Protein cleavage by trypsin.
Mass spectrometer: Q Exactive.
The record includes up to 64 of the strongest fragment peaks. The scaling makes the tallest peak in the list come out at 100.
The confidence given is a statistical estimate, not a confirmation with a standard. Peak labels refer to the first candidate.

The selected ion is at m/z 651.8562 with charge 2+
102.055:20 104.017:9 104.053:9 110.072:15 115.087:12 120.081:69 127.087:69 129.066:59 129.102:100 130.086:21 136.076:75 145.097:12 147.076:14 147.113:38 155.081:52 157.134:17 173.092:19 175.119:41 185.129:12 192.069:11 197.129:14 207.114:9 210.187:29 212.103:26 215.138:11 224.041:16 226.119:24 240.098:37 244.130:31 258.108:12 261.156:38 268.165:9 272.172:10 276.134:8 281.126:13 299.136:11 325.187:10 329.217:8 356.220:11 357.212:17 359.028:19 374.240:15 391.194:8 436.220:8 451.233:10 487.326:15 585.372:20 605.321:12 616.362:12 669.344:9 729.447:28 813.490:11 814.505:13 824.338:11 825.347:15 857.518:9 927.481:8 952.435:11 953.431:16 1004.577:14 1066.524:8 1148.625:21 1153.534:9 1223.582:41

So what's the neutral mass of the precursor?
1301.698 Da = 2 × (m/z − 1.00728).

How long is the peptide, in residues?
The peptide is 12 residues long.

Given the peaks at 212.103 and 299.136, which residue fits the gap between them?
Observed difference: 87.033. Matching residue: serine (S). Residue mass: 87.032.

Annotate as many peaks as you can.
y1 at 147.113; y2 at 261.156; y3 at 374.240; y4 at 487.326; y5 at 616.362; y6 at 729.447; y7 at 857.518; y8 at 1004.577; y10 at 1148.625; b2 at 155.081; b3 at 212.103; b4 at 299.136; y1-H2O at 129.102; y1-NH3 at 130.086; y2-NH3 at 244.130; y3-NH3 at 357.212; y6-H2O++ at 356.220; b4-H2O at 281.126; b7-H2O at 669.344; a2 at 127.087; immonium E at 102.055; immonium F at 120.081

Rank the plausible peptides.
GPGSFQIELLNK (0.99)

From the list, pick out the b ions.
b2, b3 and b4.